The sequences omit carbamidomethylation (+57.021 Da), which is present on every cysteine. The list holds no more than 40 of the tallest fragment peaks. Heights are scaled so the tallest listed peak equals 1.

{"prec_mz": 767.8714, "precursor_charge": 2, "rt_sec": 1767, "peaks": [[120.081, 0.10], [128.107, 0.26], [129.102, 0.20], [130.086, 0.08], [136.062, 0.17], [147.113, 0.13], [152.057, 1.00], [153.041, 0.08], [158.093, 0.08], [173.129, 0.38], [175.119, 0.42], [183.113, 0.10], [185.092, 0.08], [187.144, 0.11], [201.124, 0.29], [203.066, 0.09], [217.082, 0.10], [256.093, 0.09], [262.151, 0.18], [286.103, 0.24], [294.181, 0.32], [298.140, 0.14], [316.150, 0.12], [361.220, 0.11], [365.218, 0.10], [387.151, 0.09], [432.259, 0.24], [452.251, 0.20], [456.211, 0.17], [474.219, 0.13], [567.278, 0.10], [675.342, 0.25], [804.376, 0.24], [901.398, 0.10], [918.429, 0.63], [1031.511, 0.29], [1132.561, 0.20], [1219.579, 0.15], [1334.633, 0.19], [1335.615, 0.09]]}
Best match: VTN(deam)STLNENEAVSR (prob. 99%)
Molecular formula: C61H103N19O27; Monoisotopic mass: 1533.7271 Da; Precursor mass error: +0.8 ppm; Matched intensity: 46%; Organism: Proteus mirabilis; Observed mass: 1533.728 Da; Order taken from the database: V1-T2, N7-E8, N9-E10
Assignments: 918.429 is y8; 175.119 is y1; 173.129 is a2; 201.124 is b2; 1031.511 is y9; 675.342 is y6; 432.259 is y4; 1132.561 is y10; 262.151 is y2; 298.140 is b3-H2O; 316.150 is b3; 361.220 is y3; 217.082 is TN(deam) internal; 183.113 is b2-H2O; 901.398 is y8-NH3; 203.066 is N(deam)S internal; 158.093 is y1-NH3

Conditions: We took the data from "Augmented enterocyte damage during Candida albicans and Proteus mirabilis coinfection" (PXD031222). Species listed for the study: Candida albicans and Proteus mirabilis HI4320. Sample details: strain: HI4320; medium: KBM cell culture medium; treatment: none (unconditioned medium); time: 5 h. Proteins were digested with trypsin. Mass spectrometer: Q Exactive HF.